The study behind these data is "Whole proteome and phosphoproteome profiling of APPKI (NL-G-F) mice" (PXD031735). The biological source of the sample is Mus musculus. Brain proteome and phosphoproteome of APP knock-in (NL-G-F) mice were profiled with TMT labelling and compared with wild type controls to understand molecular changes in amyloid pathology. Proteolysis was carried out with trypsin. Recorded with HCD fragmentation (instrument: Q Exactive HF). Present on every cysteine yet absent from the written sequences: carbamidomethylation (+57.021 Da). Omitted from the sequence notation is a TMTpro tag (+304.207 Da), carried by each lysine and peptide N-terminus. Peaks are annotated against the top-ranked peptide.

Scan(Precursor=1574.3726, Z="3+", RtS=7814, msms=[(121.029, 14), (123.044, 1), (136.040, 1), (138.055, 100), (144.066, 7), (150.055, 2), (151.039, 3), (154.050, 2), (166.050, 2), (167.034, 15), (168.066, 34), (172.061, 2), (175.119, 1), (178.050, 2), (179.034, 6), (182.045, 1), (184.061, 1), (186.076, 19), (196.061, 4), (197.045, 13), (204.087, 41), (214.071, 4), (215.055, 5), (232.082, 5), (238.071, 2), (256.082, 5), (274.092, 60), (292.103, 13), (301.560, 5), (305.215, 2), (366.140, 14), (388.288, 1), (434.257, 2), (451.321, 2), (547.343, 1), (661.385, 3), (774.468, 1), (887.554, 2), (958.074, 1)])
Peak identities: none
Possible sequences: no reliable match
Precursor neutral mass: 4720.096 Da